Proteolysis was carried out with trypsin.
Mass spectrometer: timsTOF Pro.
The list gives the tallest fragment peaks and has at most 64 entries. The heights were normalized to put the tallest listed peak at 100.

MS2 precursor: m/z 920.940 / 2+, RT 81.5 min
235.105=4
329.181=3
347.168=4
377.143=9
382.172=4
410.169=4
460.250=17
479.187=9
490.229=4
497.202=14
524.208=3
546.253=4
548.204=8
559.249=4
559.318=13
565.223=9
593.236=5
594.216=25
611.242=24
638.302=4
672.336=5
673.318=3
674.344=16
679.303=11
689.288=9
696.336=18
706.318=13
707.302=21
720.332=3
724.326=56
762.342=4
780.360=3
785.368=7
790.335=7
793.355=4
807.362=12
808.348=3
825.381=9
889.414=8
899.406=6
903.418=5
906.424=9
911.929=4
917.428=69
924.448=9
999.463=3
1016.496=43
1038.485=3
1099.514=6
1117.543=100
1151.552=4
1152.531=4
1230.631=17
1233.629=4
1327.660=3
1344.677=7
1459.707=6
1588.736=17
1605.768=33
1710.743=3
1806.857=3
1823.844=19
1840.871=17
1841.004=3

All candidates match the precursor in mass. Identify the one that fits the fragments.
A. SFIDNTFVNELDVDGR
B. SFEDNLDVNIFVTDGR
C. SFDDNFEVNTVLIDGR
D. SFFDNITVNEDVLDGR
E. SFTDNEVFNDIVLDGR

Candidate D: SFFDNITVNEDVLDGR. The b and y ion matches total 8 for A, 4 for B, 3 for C, 18 for D and 5 for E.

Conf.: 99%
Annotation: 235.105 is b2, 329.181 is internal NIT, 347.168 is y3, 377.143 is internal FDN, 382.172 is b3, 410.169 is internal FFD, 460.250 is y4, 479.187 is b4-H2O, 490.229 is internal FDNI, 497.202 is b4, 524.208 is internal FFDN, 559.318 is y5, 593.236 is b5-H2O, 594.216 is b5-NH3, 611.242 is b5, 674.344 is y6, 696.336 is a6, 706.318 is b6-H2O, 707.302 is b6-NH3, 724.326 is b6, 785.368 is y7-H2O, 807.362 is b7-H2O, 808.348 is b7-NH3, 825.381 is b7, 899.406 is y8-H2O, 906.424 is b8-H2O, 911.929 is precursor-H2O++, 917.428 is y8, 924.448 is b8, 999.463 is y9-NH3, 1016.496 is y9, 1038.485 is b9, 1117.543 is y10, 1230.631 is y11, 1327.660 is y12-NH3, 1344.677 is y12, 1459.707 is y13, 1588.736 is y14-H2O, 1840.871 is precursor